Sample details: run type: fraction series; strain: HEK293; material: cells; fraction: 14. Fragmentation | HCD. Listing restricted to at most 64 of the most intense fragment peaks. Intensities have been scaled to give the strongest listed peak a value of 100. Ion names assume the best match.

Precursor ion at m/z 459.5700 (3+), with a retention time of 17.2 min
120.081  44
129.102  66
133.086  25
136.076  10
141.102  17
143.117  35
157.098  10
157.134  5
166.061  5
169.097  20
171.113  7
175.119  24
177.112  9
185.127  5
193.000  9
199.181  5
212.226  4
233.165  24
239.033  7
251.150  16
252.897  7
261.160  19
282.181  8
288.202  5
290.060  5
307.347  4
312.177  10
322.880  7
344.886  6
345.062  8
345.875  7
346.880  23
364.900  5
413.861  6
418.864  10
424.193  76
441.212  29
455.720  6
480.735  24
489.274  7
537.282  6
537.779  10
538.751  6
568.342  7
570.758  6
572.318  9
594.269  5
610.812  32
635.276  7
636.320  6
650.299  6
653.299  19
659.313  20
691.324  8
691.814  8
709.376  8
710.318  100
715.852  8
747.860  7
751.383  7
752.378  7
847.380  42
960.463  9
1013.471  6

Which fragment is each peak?
| m/z | ion |
|---|---|
| 175.119 | y1 |
| 312.177 | y2 |
| 653.299 | y5 |
| 710.318 | y6 |
| 847.380 | y7 |
| 424.193 | y7^2 |
| 960.463 | y8 |
| 480.735 | y8^2 |
| 537.282 | y9^2 |
| 610.812 | y10^2 |
| 157.098 | b2 |
| 129.102 | a2 |
| 233.165 | FL-CO internal |
| 251.150 | IH internal |
| 261.160 | FL internal |
| 120.081 | F immonium |

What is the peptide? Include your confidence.
GVFLIHGPDEHR - 90%

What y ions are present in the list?
y1, y2, y5, y6, y7, y8, y9 and y10.